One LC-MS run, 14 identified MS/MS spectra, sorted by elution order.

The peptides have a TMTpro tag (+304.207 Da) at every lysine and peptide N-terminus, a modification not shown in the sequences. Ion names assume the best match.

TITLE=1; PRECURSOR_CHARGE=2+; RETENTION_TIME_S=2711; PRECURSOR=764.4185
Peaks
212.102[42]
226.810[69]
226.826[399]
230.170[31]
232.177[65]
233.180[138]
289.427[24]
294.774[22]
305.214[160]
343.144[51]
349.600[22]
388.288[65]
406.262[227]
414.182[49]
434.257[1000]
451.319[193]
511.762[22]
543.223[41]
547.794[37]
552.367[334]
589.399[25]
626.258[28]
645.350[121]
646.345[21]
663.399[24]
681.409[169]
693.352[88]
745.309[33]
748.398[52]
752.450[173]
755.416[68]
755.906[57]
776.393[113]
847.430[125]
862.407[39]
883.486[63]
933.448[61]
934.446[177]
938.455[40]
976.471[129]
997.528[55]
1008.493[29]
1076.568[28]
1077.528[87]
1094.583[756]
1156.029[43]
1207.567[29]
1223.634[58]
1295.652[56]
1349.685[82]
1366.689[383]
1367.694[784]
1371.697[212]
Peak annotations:
int(PN)	212.10
intact tag	305.21
int(PNM)	343.14
a1	406.26
int(PNMA)	414.18
b1	434.26
y1	451.32
int(PNMAE)	543.22
y7^2+	547.79
y2	552.37
b3	645.35
y3-18	663.40
y3	681.41
a4	748.40
y4	752.45
prec-18^2+	755.42
prec-17^2+	755.91
b4	776.39
b5	847.43
y5	883.49
b6	976.47
y6	997.53
y7-18	1076.57
b7	1077.53
y7	1094.58
First choice: EPNMAETK
Certainty: 0.99
Runners-up: none
Chemical formula: C53[13C]14H112N12[15N]4O21S; Calculated monoisotopic mass: 1526.8260 Da

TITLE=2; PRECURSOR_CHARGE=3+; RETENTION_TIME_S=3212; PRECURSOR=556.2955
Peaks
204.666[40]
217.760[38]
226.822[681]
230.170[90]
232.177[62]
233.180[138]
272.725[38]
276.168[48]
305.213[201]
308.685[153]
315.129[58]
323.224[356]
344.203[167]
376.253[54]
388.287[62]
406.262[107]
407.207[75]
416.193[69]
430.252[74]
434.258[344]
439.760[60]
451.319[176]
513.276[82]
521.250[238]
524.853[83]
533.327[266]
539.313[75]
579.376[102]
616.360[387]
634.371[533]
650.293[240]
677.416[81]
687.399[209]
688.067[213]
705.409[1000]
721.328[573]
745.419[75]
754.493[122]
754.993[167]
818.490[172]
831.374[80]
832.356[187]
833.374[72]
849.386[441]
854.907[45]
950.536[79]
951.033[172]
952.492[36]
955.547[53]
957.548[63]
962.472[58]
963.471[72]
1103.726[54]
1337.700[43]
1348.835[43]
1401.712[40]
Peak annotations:
y2	276.17
intact tag	305.21
int(AEN)	315.13
a1	406.26
y3	407.21
y7-18^2+	416.19
b1	434.26
y4	521.25
b2	533.33
b3-18	616.36
b3	634.37
y5	650.29
a4	677.42
b4-18	687.40
b4	705.41
y6	721.33
b5	818.49
y7-18	831.37
y7-17	832.36
y7	849.39
y8	962.47
First choice: EVTAIQAENMTR
Certainty: 0.99
Runners-up: none
Chemical formula: C63[13C]7H120N18[15N]2O24S; Calculated monoisotopic mass: 1665.8681 Da

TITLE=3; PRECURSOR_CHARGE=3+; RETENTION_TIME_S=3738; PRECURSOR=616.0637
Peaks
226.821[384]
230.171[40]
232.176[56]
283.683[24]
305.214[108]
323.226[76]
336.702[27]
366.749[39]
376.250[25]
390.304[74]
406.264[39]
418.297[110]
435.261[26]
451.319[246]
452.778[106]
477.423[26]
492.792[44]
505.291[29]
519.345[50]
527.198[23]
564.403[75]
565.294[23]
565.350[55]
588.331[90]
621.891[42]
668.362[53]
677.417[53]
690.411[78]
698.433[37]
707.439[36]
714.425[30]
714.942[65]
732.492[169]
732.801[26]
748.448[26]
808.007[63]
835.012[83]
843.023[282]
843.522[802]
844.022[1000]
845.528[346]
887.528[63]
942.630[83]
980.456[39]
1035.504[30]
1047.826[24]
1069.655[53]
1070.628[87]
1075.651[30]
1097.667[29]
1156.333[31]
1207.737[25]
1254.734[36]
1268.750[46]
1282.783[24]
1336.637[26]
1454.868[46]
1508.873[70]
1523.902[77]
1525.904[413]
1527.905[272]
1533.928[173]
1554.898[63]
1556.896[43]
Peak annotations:
intact tag	305.21
y4^2+	366.75
a1	390.30
b1	418.30
y1	451.32
b6^2+	452.78
b7-17^2+	492.79
b2	519.35
y2	564.40
b4	677.42
b11^2+	698.43
y11^2+	714.94
y4	732.49
b5	748.45
b6-17	887.53
y6	942.63
b8-17	1097.67
b10	1282.78
First choice: ITGTARPLPAIK
Certainty: 0.99
Runners-up: none
Chemical formula: C72[13C]14H150N18[15N]4O21; Calculated monoisotopic mass: 1845.1697 Da

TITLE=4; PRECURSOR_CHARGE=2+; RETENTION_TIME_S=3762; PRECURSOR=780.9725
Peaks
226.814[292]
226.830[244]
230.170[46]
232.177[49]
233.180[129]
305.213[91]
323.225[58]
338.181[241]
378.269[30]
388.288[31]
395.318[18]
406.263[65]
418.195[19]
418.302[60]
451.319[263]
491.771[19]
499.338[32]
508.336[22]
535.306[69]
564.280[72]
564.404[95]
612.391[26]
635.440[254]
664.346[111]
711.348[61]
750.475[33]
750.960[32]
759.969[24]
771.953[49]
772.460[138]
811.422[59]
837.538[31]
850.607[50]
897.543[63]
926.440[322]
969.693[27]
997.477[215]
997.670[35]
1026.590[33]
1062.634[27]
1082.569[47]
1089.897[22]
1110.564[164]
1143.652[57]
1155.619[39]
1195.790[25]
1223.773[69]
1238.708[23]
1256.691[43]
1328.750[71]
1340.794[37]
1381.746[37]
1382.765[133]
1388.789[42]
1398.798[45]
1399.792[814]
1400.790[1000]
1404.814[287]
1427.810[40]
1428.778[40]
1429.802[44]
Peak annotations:
intact tag	305.21
y2	338.18
b1	418.30
y4	564.28
b5^2+	612.39
y5	711.35
prec-17^2+	772.46
b2	850.61
a3	969.69
b3	997.67
y6	1143.65
b5	1223.77
First choice: LKFPEYR
Certainty: 0.90
Runners-up: none
Chemical formula: C62[13C]14H119N13[15N]4O17; Calculated monoisotopic mass: 1559.9321 Da

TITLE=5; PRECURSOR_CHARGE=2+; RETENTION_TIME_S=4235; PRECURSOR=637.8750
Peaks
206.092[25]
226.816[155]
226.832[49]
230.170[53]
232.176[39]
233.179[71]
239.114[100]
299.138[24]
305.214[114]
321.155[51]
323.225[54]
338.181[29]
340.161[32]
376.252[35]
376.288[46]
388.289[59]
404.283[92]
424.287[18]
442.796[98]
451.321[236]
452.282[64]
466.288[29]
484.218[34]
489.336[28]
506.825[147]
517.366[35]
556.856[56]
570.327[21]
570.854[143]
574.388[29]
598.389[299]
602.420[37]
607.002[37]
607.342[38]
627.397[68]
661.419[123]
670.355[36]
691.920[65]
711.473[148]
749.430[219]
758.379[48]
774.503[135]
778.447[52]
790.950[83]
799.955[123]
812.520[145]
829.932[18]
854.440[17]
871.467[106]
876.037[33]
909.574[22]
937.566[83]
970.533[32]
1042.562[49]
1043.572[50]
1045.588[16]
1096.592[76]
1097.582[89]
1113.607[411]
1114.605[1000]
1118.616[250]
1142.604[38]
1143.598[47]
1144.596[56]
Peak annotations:
intact tag	305.21
y2-17	321.16
y2	338.18
a1	376.29
b1	404.28
y3-17	484.22
b2	517.37
b3	574.39
b4	661.42
y6	758.38
b5	774.50
y7-17	854.44
y7	871.47
a6	909.57
b6	937.57
First choice: VLGSLYYR
Certainty: 0.90
Runners-up: none
Chemical formula: C54[13C]7H96N12[15N]2O15; Calculated monoisotopic mass: 1273.7355 Da

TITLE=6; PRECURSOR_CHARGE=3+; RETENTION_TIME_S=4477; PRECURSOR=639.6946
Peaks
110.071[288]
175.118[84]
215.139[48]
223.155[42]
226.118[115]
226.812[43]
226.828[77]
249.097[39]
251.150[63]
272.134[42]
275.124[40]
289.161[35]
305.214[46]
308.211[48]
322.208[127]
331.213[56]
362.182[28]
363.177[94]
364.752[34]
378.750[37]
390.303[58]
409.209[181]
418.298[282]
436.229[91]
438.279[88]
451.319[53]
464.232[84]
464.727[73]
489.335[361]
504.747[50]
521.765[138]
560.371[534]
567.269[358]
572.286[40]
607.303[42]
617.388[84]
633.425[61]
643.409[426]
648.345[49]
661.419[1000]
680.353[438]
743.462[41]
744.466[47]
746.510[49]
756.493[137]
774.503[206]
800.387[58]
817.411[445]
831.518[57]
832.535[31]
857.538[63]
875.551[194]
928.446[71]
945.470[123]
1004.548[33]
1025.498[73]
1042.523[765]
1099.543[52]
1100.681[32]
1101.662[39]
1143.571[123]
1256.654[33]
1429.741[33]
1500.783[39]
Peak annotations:
immonium H	110.07
y1	175.12
int(TI)	215.14
int(HL-28)	223.16
int(PQ)	226.12
int(HL)	251.15
y2-17	272.13
y2	289.16
intact tag	305.21
int(PQH)	363.18
a1	390.30
y6^2+	409.21
b1	418.30
y3	436.23
y7-17^2+	464.73
b2	489.34
y8^2+	521.77
b3	560.37
y4	567.27
y9^2+	572.29
int(PQHLM)	607.30
a4	633.43
b4-18	643.41
b4	661.42
y5	680.35
a5	746.51
b5-18	756.49
b5	774.50
y6-17	800.39
y6	817.41
b6-18	857.54
b6	875.55
y7-17	928.45
y7	945.47
y8-17	1025.50
y8	1042.52
y9	1143.57
y10	1256.65
First choice: LAATITPQHLMFNR
Certainty: 0.99
Runners-up: none
Chemical formula: C80[13C]7H142N22[15N]2O22S; Calculated monoisotopic mass: 1916.0627 Da

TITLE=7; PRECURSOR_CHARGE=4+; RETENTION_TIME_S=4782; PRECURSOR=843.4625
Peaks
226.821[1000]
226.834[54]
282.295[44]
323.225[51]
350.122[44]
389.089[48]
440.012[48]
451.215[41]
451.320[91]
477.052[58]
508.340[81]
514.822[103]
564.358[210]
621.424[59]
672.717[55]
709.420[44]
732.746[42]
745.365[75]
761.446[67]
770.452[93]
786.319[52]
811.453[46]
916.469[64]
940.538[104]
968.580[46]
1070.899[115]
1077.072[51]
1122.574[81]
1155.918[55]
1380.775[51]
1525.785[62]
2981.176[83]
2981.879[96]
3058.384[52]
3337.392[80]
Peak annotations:
y1	451.32
y2	508.34
b4^2+	514.82
b5^2+	564.36
y3	621.42
b13^3+	672.72
b9-18^2+	761.45
b9^2+	770.45
y13^2+	916.47
y17^2+	1122.57
First choice: KAGYVPESVPLEHHMFGMMLGK
Certainty: 0.90
Runners-up: none
Chemical formula: C135[13C]21H247N31[15N]6O38S3; Calculated monoisotopic mass: 3369.8222 Da

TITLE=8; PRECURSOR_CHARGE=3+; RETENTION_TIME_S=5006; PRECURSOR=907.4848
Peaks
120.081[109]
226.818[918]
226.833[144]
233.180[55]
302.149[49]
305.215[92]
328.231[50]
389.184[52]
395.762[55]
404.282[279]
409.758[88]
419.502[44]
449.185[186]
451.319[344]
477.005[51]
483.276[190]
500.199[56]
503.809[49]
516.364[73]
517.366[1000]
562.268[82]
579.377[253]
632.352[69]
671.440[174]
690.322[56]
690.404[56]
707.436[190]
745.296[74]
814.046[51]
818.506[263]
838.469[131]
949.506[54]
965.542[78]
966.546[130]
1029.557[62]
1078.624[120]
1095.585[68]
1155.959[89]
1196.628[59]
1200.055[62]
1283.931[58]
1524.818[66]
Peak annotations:
immonium F	120.08
int(PGF)	302.15
intact tag	305.22
int(M(+15.99)IQ)	389.18
b1	404.28
int(PGFM(+15.99))	449.19
y1	451.32
b2	517.37
int(PGFM(+15.99)I)	562.27
y2	579.38
b4	671.44
int(PGFM(+15.99)IQ)	690.32
y3-17	690.40
y3	707.44
b5	818.51
y4	838.47
y5-17	949.51
b6	965.54
b7	1078.62
y6	1095.59
y7	1196.63
b12	1524.82
First choice: VIPGFM(+15.99)IQGGGFTEQMQQK
Certainty: 0.99
Runners-up: none
Chemical formula: C109[13C]14H196N26[15N]4O34S2; Calculated monoisotopic mass: 2719.4323 Da

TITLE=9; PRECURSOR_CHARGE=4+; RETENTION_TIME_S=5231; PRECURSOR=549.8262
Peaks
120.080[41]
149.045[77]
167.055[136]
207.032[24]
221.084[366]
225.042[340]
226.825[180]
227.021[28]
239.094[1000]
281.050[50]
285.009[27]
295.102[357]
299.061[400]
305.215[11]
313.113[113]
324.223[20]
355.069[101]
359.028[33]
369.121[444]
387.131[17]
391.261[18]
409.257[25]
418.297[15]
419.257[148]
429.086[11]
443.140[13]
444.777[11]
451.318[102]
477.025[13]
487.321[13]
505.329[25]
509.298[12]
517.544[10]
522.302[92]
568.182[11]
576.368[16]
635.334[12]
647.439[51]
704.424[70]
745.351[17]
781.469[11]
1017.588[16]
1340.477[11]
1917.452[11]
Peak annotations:
immonium F	120.08
intact tag	305.22
y3^2+	324.22
b1	418.30
y1	451.32
b2-18	487.32
b2	505.33
b3	576.37
y3	647.44
b4	704.42
b7	1017.59
First choice: ISAQLAEFVANTPVK
Certainty: 0.90
Runners-up: none
Chemical formula: C88[13C]14H168N20[15N]4O28; Calculated monoisotopic mass: 2195.2811 Da

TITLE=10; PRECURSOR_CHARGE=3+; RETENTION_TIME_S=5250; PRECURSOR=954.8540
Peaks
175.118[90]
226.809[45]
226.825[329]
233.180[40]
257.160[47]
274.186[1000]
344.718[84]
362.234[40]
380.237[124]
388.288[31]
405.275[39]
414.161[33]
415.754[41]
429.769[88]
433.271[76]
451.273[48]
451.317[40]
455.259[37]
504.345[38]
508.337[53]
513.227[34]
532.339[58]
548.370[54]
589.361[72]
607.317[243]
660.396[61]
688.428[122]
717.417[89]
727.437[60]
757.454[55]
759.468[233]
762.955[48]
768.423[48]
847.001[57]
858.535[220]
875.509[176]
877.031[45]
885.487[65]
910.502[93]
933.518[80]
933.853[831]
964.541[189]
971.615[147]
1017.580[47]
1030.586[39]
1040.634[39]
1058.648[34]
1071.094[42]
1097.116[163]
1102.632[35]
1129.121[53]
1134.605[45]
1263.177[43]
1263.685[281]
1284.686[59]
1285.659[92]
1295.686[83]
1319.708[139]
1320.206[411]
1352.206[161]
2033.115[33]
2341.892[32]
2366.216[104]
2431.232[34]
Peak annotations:
y1	175.12
y2-17	257.16
y2	274.19
b1	362.23
a2	405.28
b2	433.27
a3	504.35
b3	532.34
y5	607.32
b4	660.40
b5	717.42
b12^2+	757.45
prec-64^3+	933.52
b16^2+	964.54
b8	1030.59
b18^2+	1071.09
First choice: GAVQGIAELITRPGLM(+15.99)NVDFADVR
Certainty: 0.99
Runners-up: none
Chemical formula: C119[13C]7H209N33[15N]2O38S; Calculated monoisotopic mass: 2861.5394 Da

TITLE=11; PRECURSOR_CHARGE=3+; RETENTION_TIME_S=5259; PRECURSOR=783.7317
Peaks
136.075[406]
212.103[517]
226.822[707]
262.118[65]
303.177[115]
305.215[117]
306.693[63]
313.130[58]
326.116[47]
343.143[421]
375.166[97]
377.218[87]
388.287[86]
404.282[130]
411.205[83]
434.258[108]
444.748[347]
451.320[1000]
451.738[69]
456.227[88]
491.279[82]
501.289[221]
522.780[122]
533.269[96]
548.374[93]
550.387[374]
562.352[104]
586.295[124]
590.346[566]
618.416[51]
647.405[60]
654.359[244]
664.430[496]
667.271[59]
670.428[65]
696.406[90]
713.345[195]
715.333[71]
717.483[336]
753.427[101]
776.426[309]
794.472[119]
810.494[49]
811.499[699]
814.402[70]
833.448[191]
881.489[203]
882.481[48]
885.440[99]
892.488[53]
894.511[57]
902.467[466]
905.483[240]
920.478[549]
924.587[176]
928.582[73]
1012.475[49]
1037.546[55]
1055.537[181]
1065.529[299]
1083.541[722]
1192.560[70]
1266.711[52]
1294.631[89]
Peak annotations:
immonium Y	136.08
y2	303.18
intact tag	305.22
y5	586.30
b3	654.36
y6	715.33
b4	753.43
y7	814.40
b5	881.49
y8	885.44
y11	1192.56
First choice: MAFVQYLSGYAVEPADQR
Certainty: 0.90
Runners-up: none
Chemical formula: C100[13C]7H162N24[15N]2O31S; Calculated monoisotopic mass: 2348.1796 Da
Further peaks fit a co-eluting peptide: EGVWGSYPNMIFNVK, 3+, precursor 783.76. Ions: y1 451.32, b2 491.28, y2 550.39, b3 590.35, y3 664.43, b4 776.43, y4 811.50, b5 833.45, b6 920.48, y5 924.59, b7 1083.54, y8 1266.71, b9 1294.63

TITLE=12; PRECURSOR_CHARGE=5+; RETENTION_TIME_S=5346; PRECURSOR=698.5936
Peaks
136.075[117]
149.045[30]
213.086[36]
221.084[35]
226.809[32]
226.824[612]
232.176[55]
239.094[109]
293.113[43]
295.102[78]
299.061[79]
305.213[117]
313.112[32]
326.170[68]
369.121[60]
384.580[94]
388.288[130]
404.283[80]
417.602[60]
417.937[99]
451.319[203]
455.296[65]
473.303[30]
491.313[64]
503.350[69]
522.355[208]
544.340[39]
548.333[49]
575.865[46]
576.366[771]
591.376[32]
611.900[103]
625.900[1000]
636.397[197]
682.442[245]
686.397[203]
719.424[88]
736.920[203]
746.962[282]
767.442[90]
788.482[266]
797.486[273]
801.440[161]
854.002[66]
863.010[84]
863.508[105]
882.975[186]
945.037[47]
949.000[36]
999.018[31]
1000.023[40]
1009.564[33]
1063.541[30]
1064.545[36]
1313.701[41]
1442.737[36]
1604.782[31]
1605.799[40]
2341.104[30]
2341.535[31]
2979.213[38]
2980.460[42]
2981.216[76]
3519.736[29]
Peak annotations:
immonium Y	136.08
int(YE)	293.11
intact tag	305.21
b1	404.28
y1	451.32
b2-18	473.30
b2	491.31
y2	522.36
int(DK)	548.33
b5^2+	576.37
int(TGK)	591.38
b6^2+	625.90
y3	636.40
b7^2+	682.44
y7^2+	686.40
b4	719.42
y8^2+	736.92
b8^2+	746.96
y4	767.44
b9-18^2+	788.48
b9^2+	797.49
y9^2+	801.44
b10-18^2+	854.00
b10^2+	863.01
b10^2+ isotope	863.51
y10^2+	882.98
y12^2+	999.02
y13^2+	1063.54
First choice: VSLDKVIETMYETGKDMNAK
Certainty: 0.99
Runners-up: none
Chemical formula: C129[13C]28H262N28[15N]8O46S2; Calculated monoisotopic mass: 3487.9413 Da

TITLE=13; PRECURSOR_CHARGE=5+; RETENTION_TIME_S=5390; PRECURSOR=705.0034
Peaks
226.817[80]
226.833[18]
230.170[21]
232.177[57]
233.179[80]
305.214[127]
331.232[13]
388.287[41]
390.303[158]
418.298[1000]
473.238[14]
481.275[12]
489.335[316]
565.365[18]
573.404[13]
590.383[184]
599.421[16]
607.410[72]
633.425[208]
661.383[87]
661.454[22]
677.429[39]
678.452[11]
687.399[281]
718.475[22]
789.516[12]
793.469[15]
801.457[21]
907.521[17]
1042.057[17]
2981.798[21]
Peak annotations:
intact tag	305.21
y3^2+	331.23
a1	390.30
b1	418.30
int(PAGAAL)	481.28
b2	565.37
y3	661.45
b3	678.45
y4	718.48
y5	789.52
b4	793.47
b8^2+	801.46
b5	907.52
First choice: LFIDNFDKYTDTPAGAALVAAGPKL
Certainty: 0.90
Runners-up: none
Chemical formula: C145[13C]21H261N31[15N]6O45; Calculated monoisotopic mass: 3519.9799 Da

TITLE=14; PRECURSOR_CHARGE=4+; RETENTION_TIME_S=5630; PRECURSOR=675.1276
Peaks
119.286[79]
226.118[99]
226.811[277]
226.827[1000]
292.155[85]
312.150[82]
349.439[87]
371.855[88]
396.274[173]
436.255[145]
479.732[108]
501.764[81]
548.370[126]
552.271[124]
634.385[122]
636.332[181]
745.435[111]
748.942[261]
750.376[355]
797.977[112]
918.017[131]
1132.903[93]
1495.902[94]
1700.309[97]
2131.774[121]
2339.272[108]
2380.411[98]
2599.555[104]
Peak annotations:
int(PQ)	226.12
y3^3+	226.83
y4^2+	396.27
b1	436.26
y8^2+	634.39
b3	636.33
b4	750.38
y11^2+	797.98
First choice: MAENPQQVLDFLTDLAKR
Certainty: 0.90
Runners-up: none
Chemical formula: C107[13C]14H199N27[15N]4O35S; Calculated monoisotopic mass: 2696.4817 Da

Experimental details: Proteolytic enzyme: trypsin. Spectrometer: Orbitrap Fusion Lumos.